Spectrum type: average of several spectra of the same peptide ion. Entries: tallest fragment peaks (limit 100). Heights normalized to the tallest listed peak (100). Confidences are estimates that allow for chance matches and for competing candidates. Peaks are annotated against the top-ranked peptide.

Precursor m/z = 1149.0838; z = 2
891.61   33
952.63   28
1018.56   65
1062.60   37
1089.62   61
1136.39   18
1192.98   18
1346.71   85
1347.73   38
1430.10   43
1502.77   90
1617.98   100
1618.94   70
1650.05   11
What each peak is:
mz,ion
1018.56,b6
1089.62,b7
1346.71,b9
1502.77,b11
1617.98,b12
1347.73,b9 iso1
1618.94,b12 iso1
Rank 1: (+304.21)-ETLIEQAEQGVDYFTIH
Match probability: 90%
Other candidates: n/a
Modified residues: an iTRAQ 8-plex tag on the N-terminus | Monoisotopic mass: 2296.1530 Da | Bonds covered: 5 of 16 | Source protein: Phosphomethylpyrimidine synthase, chloroplastic (THIC, O82392) | Taxon: Arabidopsis thaliana | Residues the ladder does not order: E1-Q6, E8-Q9, G10-V11, Y13-H17

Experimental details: Sample: Arabidopsis thaliana. Peptides were fragmented with CID. Fragment masses are of low resolution, good to about 0.5 m/z.